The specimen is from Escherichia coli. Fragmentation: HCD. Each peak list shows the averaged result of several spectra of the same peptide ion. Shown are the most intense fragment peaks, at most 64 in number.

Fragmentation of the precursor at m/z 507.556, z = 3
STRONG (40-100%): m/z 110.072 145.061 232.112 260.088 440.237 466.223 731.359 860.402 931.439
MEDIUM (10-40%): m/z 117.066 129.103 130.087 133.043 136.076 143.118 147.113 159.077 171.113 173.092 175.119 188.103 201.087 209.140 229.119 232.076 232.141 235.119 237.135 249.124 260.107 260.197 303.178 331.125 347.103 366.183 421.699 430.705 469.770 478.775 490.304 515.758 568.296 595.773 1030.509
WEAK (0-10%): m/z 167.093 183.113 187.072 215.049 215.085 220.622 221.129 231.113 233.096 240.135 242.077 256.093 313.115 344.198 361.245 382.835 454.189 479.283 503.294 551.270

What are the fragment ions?
110.072 [H immonium]; 117.066 [a2]; 133.043 [C(cam) immonium]; 136.076 [Y immonium]; 143.118 [internal-VA-CO]; 145.061 [b2]; 159.077 [internal-DA-CO]; 171.113 [internal-VA]; 173.092 [internal-AE-CO]; 175.119 [y1]; 187.072 [internal-DA]; 201.087 [internal-AE]; 220.622 [y4++]; 232.076 [internal-AC[+57.0215]]; 232.112 [internal-C[+57.0215]V-CO]; 232.141 [y2]; 242.077 [b3-H2O]; 260.088 [b3]; 260.107 [internal-C[+57.0215]V]; 303.178 [y3]; 313.115 [b4-H2O]; 331.125 [b4]; 347.103 [internal-DAC[+57.0215]]; 366.183 [y6++]; 421.699 [y7-H2O++]; 430.705 [y7++]; 440.237 [y4]; 466.223 [y8++]; 515.758 [y9++]; 551.270 [y5-NH3]; 568.296 [y5]; 595.773 [y10++]; 731.359 [y6]; 860.402 [y7]; 931.439 [y8]; 1030.509 [y9]

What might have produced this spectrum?
SGDAC[+57.0215]VAEYQHAGR [99%]